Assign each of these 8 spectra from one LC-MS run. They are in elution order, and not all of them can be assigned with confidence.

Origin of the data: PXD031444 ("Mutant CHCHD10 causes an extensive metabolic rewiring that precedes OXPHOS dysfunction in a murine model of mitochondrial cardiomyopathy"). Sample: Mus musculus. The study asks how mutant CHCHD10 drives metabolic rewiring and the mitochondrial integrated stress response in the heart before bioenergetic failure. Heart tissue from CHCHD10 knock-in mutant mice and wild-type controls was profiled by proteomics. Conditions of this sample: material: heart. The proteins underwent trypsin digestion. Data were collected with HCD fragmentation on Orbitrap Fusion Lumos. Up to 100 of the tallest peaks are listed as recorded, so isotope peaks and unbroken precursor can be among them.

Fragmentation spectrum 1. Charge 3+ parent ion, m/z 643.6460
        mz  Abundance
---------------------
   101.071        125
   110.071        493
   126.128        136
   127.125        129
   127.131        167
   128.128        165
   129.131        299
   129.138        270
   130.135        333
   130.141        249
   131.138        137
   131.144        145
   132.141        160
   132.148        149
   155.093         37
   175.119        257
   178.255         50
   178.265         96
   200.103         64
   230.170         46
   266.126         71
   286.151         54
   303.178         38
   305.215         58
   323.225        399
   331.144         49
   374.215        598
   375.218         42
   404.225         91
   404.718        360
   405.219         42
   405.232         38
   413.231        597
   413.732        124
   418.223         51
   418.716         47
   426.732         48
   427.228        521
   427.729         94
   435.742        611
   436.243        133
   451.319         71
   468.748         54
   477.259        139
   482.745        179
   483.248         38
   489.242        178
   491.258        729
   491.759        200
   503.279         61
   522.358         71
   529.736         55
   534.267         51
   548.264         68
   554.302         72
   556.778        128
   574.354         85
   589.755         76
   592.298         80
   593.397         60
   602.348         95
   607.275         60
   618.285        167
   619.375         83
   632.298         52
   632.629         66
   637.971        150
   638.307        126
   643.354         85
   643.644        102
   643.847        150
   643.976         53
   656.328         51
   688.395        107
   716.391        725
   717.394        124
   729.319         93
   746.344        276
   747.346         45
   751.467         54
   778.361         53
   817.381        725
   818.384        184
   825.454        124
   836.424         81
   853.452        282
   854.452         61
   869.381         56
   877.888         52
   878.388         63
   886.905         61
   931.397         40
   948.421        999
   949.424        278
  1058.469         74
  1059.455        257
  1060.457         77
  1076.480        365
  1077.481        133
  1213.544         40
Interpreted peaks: 175.119 (y1 +R), 303.178 (y2 +Q), 374.215 (y3 +A), 489.242 (y4 +D), 618.285 (y5 +E), 746.344 (y6 +Q), 817.381 (y7 +A), 948.421 (y8 +M), 1076.480 (y9 +Q), 1213.544 (y10 +H), 607.275 (y10++), 619.375 (b3 +[TMTpro]-QSV), 716.391 (b4 +N[Ammonia-loss]), 853.452 (b5 +H), 427.228 (b5++), 491.258 (b6++ +Q), 556.778 (b7++ +M), 592.298 (b8++ +A), 656.328 (b9++ +Q), 778.361 (b11++ +ED), 286.151 (y2-NH3), 729.319 (y6-NH3), 931.397 (y8-NH3), 1058.469 (y9-H2O), 1059.455 (y9-NH3), 529.736 (y9-H2O++), 503.279 (b2-NH3), 602.348 (b3-NH3), 836.424 (b5-NH3), 418.223 (b5-H2O++), 418.716 (b5-NH3++), 482.745 (b6-NH3++), 548.264 (b7-NH3++), 688.395 (a4), 825.454 (a5), 637.971 (parent-NH3+++), 643.644 (parent+++), 200.103 (int AQ), 266.126 (int HQ), 331.144 (int QMA), 101.071 (Imm-Q), 110.071 (Imm-H), 305.215 (intact tag), 126.128 (reporter), 127.125 (reporter), 127.131 (reporter), 128.128 (reporter), 129.131 (reporter), 129.138 (reporter), 130.135 (reporter), 130.141 (reporter), 131.138 (reporter), 131.144 (reporter), 132.141 (reporter), 132.148 (reporter), 375.218 (y3 M+1), 427.729 (b5++ M+1), 483.248 (b6-NH3++ M+1), 491.759 (b6++ M+1), 638.307 (parent-NH3+++ M+1), 643.976 (parent+++ M+1), 717.394 (b4 M+1), 747.346 (y6 M+1), 818.384 (y7 M+1), 854.452 (b5 M+1), 949.424 (y8 M+1), 1060.457 (y9-NH3 M+1), 1077.481 (y9 M+1)
Likeliest peptide: [TMTpro]-QSVN[Ammonia-loss]HQMAQEDAQR - 35%; or [TMTpro]-Q[Ammonia-loss]SVNHQMAQEDAQR - 35%
Neutral mass: 1927.916 Da

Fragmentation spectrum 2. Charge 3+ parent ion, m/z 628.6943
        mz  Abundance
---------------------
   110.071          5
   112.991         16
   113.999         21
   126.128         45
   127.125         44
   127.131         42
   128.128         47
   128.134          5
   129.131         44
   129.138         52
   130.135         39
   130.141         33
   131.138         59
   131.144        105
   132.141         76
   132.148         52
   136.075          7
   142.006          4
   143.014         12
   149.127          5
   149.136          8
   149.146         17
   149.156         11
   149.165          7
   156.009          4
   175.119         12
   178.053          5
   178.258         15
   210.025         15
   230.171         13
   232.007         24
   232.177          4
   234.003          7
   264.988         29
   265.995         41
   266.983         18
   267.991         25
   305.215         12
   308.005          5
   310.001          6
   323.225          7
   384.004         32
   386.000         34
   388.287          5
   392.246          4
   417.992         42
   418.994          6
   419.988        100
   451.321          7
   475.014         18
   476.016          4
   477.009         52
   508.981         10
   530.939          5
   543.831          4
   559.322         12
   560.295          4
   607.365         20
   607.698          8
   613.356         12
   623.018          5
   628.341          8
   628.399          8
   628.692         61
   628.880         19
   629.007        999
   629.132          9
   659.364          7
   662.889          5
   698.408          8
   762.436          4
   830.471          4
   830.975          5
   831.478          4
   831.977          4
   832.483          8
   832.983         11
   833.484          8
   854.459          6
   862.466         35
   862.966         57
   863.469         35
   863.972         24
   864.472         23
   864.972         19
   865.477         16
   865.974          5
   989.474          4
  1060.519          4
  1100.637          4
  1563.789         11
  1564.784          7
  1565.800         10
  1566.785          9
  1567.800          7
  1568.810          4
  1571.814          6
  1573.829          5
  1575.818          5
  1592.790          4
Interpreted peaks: 175.119 (y1 +R), 560.295 (y4 +AQW), 659.364 (y5 +V), 989.474 (y8 +NSE), 1060.519 (y9 +A), 392.246 (b1 +[TMTpro]-S), 613.356 (b6++), 662.889 (b7++ +V), 698.408 (b8++ +A), 762.436 (b9++ +Q), 623.018 (parent-NH3+++), 628.692 (parent+++), 305.215 (intact tag), 126.128 (reporter), 127.125 (reporter), 127.131 (reporter), 128.128 (reporter), 128.134 (reporter), 129.131 (reporter), 129.138 (reporter), 130.135 (reporter), 130.141 (reporter), 131.138 (reporter), 131.144 (reporter), 132.141 (reporter), 132.148 (reporter)
Likeliest peptide: [TMTpro]-SK[TMTpro]ANSEVAQWR - 90%
PTMs: a TMTpro tag on the N-terminus and a TMTpro tag on K2
Matched intensity: 27%
Neutral mass: 1883.061 Da
Order not shown by the fragments: N4-E6

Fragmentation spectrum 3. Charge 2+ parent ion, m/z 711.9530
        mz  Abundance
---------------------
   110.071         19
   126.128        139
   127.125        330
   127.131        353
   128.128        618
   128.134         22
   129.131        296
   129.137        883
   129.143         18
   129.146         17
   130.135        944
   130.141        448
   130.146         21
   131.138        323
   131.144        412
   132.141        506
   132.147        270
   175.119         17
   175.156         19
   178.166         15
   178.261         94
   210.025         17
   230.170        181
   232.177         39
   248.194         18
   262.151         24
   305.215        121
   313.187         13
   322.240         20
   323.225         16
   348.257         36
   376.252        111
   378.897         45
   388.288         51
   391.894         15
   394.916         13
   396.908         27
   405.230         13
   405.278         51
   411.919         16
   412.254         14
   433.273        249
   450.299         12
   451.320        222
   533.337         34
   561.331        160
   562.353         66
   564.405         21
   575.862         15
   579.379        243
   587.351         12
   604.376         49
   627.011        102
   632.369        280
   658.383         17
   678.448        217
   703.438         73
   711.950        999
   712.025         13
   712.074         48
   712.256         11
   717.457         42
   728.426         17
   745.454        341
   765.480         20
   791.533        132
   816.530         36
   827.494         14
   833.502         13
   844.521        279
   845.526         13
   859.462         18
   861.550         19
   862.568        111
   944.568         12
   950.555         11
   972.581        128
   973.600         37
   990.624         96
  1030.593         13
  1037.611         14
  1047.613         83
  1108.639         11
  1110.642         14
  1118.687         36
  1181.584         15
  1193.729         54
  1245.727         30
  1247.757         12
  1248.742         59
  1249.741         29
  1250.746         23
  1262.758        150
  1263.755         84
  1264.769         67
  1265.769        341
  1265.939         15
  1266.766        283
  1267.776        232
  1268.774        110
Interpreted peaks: 451.320 (y1 +K[TMTpro]), 579.379 (y2 +Q), 678.448 (y3 +V), 791.533 (y4 +L), 862.568 (y5 +A), 990.624 (y6 +Q), 433.273 (b1 +[TMTpro]-Q), 561.331 (b2 +Q), 632.369 (b3 +A), 745.454 (b4 +L), 844.521 (b5 +V), 972.581 (b6 +Q), 562.353 (y2-NH3), 973.600 (y6-NH3), 728.426 (b4-NH3), 827.494 (b5-NH3), 405.278 (a1), 533.337 (a2), 604.376 (a3), 717.457 (a4), 816.530 (a5), 703.438 (parent-NH3++), 711.950 (parent++), 313.187 (int QAL), 412.254 (int QALV), 305.215 (intact tag), 126.128 (reporter), 127.125 (reporter), 127.131 (reporter), 128.128 (reporter), 128.134 (reporter), 129.131 (reporter), 129.137 (reporter), 129.143 (reporter), 129.146 (reporter), 130.135 (reporter), 130.141 (reporter), 130.146 (reporter), 131.138 (reporter), 131.144 (reporter), 132.141 (reporter), 132.147 (reporter), 845.526 (b5 M+1)
Likeliest peptide: [TMTpro]-QQALVQK[TMTpro] - 99%
PTMs: a TMTpro tag on the N-terminus and a TMTpro tag on K7
Matched intensity: 77%
Neutral mass: 1421.891 Da
Order not shown by the fragments: none

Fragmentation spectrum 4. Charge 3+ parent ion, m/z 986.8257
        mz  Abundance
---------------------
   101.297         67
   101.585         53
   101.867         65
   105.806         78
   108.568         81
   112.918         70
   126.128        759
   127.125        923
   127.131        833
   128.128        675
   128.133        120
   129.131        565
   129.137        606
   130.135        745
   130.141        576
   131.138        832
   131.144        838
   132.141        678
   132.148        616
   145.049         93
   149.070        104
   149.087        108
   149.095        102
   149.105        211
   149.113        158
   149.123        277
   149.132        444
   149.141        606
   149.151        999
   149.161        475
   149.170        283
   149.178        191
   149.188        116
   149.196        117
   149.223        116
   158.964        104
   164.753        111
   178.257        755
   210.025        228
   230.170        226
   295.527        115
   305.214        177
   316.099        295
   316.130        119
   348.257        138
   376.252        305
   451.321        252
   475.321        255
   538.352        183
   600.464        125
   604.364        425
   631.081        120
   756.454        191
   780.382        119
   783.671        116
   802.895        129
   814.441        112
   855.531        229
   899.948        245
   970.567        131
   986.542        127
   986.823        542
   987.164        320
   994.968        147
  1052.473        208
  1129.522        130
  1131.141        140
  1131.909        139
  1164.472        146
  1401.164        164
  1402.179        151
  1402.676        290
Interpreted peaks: 451.321 (y1 +K[TMTpro]), 538.352 (y2 +S), 756.454 (y4 +FA), 855.531 (y5 +V), 899.948 (y14++), 1129.522 (y18++), 376.252 (b1 +[TMTpro]-A), 475.321 (b2 +V), 604.364 (b3 +E), 994.968 (b16++), 1052.473 (b17++ +D), 348.257 (a1), 986.823 (parent+++), 305.214 (intact tag), 126.128 (reporter), 127.125 (reporter), 127.131 (reporter), 128.128 (reporter), 128.133 (reporter), 129.131 (reporter), 129.137 (reporter), 130.135 (reporter), 130.141 (reporter), 131.138 (reporter), 131.144 (reporter), 132.141 (reporter), 132.148 (reporter), 987.164 (parent+++ M+1)
Likeliest peptide: [TMTpro]-AVEPSQEN[Deamidated]GAREENGDDVFASK[TMTpro] - 80%
Neutral mass: 2957.455 Da

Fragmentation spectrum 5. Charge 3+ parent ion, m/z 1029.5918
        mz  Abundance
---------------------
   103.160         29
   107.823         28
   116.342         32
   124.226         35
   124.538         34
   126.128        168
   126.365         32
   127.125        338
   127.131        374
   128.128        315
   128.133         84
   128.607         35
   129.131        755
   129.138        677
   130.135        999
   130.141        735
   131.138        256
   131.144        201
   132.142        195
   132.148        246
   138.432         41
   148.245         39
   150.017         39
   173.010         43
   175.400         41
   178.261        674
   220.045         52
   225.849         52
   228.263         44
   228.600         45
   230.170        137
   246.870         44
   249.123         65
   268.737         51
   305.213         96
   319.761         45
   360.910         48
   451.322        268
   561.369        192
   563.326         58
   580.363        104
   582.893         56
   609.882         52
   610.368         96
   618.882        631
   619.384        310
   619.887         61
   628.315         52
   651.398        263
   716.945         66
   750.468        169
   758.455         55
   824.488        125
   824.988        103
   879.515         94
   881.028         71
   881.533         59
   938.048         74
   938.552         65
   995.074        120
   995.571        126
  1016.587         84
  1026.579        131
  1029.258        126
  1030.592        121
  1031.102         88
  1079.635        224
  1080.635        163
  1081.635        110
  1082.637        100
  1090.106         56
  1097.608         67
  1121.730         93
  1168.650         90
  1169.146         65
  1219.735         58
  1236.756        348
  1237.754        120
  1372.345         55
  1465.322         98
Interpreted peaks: 451.322 (y1 +K[TMTpro]), 580.363 (y2 +E), 651.398 (y3 +A), 750.468 (y4 +V), 879.515 (y5 +E), 1026.579 (y6 +F), 1097.608 (y7 +A), 1121.730 (b4), 561.369 (b4++), 1236.756 (b5 +D), 618.882 (b5++), 716.945 (b7++ +PV), 824.488 (b9++ +TN), 881.028 (b10++ +L), 938.048 (b11++ +N), 995.074 (b12++ +N), 1168.650 (b15++ +AFE), 1219.735 (b5-NH3), 609.882 (b5-H2O++), 610.368 (b5-NH3++), 758.455 (b8-H2O++), 1029.258 (parent+++), 305.213 (intact tag), 126.128 (reporter), 127.125 (reporter), 127.131 (reporter), 128.128 (reporter), 128.133 (reporter), 129.131 (reporter), 129.138 (reporter), 130.135 (reporter), 130.141 (reporter), 131.138 (reporter), 131.144 (reporter), 132.142 (reporter), 132.148 (reporter), 619.384 (b5++ M+1), 619.887 (b5++ M+2), 824.988 (b9++ M+1), 881.533 (b10++ M+1), 938.552 (b11++ M+1), 995.571 (b12++ M+1), 1169.146 (b15++ M+1), 1237.754 (b5 M+1)
Likeliest peptide: [TMTpro]-LRK[TMTpro]DDPVTNLNNAFEVAEK[TMTpro] as its M+1 isotope - 99%
PTMs: a TMTpro tag on the N-terminus, a TMTpro tag on K3 and a TMTpro tag on K19
Matched intensity: 77%
Neutral mass: 3085.754 Da (M+1 peak)
Order not shown by the fragments: L1-D4, P6-V7, T8-N9

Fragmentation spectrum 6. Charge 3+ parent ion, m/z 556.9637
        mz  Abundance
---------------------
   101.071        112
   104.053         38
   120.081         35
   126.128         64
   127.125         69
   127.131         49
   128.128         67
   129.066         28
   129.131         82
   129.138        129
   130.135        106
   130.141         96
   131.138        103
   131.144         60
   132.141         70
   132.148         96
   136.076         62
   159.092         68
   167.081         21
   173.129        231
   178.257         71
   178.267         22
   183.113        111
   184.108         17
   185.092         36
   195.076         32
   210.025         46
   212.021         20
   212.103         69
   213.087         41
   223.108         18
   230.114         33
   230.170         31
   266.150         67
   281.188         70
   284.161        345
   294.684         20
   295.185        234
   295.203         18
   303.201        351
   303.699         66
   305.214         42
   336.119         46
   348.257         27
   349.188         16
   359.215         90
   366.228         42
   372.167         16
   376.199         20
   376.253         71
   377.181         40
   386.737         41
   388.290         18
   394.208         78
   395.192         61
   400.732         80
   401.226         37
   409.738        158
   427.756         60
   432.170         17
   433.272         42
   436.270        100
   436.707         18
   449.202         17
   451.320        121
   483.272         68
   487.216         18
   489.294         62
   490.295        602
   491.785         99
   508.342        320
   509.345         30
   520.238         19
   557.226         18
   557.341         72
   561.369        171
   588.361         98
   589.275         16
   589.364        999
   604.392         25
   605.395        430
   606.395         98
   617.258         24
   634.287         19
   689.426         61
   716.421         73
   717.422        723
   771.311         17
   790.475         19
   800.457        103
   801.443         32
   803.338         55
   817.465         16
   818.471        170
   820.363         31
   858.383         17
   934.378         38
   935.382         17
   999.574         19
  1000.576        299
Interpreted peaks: 451.320 (y1 +K[TMTpro]), 508.342 (y2 +G), 605.395 (y3 +P), 303.201 (y3++), 336.119 (b3 +YGD), 449.202 (b4 +L), 520.238 (b5 +A), 634.287 (b6 +N), 820.363 (b7 +W), 617.258 (b6-NH3), 803.338 (b7-NH3), 934.378 (b8-NH3), 372.167 (int ANW), 432.170 (int NWM), 104.053 (Imm-M), 136.076 (Imm-Y), 159.092 (Imm-W), 305.214 (intact tag), 126.128 (reporter), 127.125 (reporter), 127.131 (reporter), 128.128 (reporter), 129.131 (reporter), 129.138 (reporter), 130.135 (reporter), 130.141 (reporter), 131.138 (reporter), 131.144 (reporter), 132.141 (reporter), 132.148 (reporter), 303.699 (y3++ M+1), 509.345 (y2 M+1), 606.395 (y3 M+1), 935.382 (b8-NH3 M+1)
Likeliest peptide: YGDLANWMIPGK[TMTpro] - 99%
PTMs: a TMTpro tag on K12
Matched intensity: 31%
Neutral mass: 1667.869 Da
Order not shown by the fragments: Y1-D3, M8-I9

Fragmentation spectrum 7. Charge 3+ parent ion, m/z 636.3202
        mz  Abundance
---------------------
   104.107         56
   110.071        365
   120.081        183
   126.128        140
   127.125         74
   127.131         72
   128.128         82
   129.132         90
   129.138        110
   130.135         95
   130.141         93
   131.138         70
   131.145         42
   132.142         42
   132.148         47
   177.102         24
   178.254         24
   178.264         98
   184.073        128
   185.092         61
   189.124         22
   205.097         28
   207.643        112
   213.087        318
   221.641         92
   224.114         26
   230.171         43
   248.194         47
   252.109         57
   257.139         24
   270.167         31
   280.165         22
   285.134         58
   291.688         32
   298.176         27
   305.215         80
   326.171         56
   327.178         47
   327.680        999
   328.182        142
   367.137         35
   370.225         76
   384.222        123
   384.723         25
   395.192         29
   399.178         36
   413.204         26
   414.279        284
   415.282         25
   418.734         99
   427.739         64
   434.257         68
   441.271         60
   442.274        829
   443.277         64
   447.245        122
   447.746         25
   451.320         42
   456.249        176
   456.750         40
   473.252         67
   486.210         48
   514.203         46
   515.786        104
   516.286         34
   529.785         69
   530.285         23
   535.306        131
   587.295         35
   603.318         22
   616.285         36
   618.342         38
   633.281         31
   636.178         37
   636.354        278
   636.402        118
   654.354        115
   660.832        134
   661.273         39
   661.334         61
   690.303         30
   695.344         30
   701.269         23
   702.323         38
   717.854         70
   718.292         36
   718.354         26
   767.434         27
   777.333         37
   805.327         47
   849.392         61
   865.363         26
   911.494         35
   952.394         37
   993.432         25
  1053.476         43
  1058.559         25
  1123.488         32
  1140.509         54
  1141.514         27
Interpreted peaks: 189.124 (y2 +GL), 473.252 (y4 +HF), 587.295 (y5 +N), 702.323 (y6 +D), 849.392 (y7 +F), 1053.476 (y9 +GF), 1140.509 (y10 +S), 442.274 (b1 +[TMTpro]-H), 221.641 (b1++), 270.167 (b2++ +P), 654.354 (b3 +D), 327.680 (b3++), 767.434 (b4 +L), 384.222 (b4++), 427.739 (b5++ +S), 911.494 (b6 +G), 456.249 (b6++), 1058.559 (b7 +F), 529.785 (b7++), 603.318 (b8++ +F), 660.832 (b9++ +D), 717.854 (b10++ +N), 1123.488 (y10-NH3), 418.734 (b5-H2O++), 447.245 (b6-H2O++), 414.279 (a1), 177.102 (int GF-CO), 185.092 (int PD-CO), 205.097 (int GF), 213.087 (int PD), 224.114 (int NH-CO), 252.109 (int NH), 257.139 (int HF-CO), 285.134 (int HF), 326.171 (int PDL), 367.137 (int DNH), 399.178 (int NHF), 413.204 (int PDLS), 514.203 (int FDNH), 110.071 (Imm-H), 120.081 (Imm-F), 305.215 (intact tag), 126.128 (reporter), 127.125 (reporter), 127.131 (reporter), 128.128 (reporter), 129.132 (reporter), 129.138 (reporter), 130.135 (reporter), 130.141 (reporter), 131.138 (reporter), 131.145 (reporter), 132.142 (reporter), 132.148 (reporter), 328.182 (b3++ M+1), 384.723 (b4++ M+1), 415.282 (a1 M+1), 443.277 (b1 M+1), 447.746 (b6-H2O++ M+1), 456.750 (b6++ M+1), 530.285 (b7++ M+1), 661.334 (b9++ M+1), 718.354 (b10++ M+1), 1141.514 (y10 M+1)
Likeliest peptide: [TMTpro]-HPDLSGFFDNHFGL - 99%
PTMs: a TMTpro tag on the N-terminus
Matched intensity: 76%
Neutral mass: 1905.939 Da
Order not shown by the fragments: H11-F12, G13-L14

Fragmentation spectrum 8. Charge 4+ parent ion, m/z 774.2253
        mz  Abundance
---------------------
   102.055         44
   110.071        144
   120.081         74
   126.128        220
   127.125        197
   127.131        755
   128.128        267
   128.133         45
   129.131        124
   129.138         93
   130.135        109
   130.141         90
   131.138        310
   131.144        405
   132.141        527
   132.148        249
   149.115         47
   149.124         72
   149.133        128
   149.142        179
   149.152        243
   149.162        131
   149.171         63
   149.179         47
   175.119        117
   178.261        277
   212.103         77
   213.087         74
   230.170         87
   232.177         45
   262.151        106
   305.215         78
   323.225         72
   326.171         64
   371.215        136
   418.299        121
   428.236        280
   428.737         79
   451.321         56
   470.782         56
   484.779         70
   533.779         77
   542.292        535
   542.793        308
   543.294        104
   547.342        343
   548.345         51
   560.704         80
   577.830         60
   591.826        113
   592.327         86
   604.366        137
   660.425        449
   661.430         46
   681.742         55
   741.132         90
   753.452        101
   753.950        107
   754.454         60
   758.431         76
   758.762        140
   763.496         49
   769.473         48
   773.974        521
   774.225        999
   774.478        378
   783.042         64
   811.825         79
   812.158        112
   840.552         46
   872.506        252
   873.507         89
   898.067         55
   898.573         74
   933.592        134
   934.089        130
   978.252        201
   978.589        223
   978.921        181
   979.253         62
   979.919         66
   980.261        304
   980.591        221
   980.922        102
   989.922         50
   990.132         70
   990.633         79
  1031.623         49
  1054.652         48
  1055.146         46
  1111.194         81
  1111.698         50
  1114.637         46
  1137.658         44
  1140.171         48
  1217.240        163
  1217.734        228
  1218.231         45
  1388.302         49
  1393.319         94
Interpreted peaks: 175.119 (y1 +R), 783.042 (y8++), 840.552 (y9++ +D), 560.704 (y9+++), 898.067 (y10++ +D), 933.592 (y11++ +A), 990.132 (y12++ +L), 1054.652 (y13++ +E), 1111.194 (y14++ +L), 741.132 (y14+++), 1217.240 (y16++ +PD), 811.825 (y16+++), 418.299 (b1 +[TMTpro]-L), 547.342 (b2 +E), 660.425 (b3 +I), 872.506 (b5 +PD), 1114.637 (b7 +LE), 769.473 (parent-H2O++++), 773.974 (parent++++), 326.171 (int IPD), 102.055 (Imm-E), 305.215 (intact tag), 126.128 (reporter), 127.125 (reporter), 127.131 (reporter), 128.128 (reporter), 128.133 (reporter), 129.131 (reporter), 129.138 (reporter), 130.135 (reporter), 130.141 (reporter), 131.138 (reporter), 131.144 (reporter), 132.141 (reporter), 132.148 (reporter), 548.345 (b2 M+1), 661.430 (b3 M+1), 774.225 (parent++++ M+1), 774.478 (parent++++ M+2), 812.158 (y16+++ M+1), 873.507 (b5 M+1), 898.573 (y10++ M+1), 934.089 (y11++ M+1), 990.633 (y12++ M+1), 1055.146 (y13++ M+1), 1111.698 (y14++ M+1), 1217.734 (y16++ M+1), 1218.231 (y16++ M+2)
Likeliest peptide: [TMTpro]-LEIPDLELADDLK[TMTpro]K[TMTpro]TVIVR as its M+1 isotope - 99%
PTMs: a TMTpro tag on the N-terminus, a TMTpro tag on K13 and a TMTpro tag on K14
Matched intensity: 58%
Neutral mass: 3092.872 Da (M+1 peak)
Order not shown by the fragments: P4-D5, L12-V18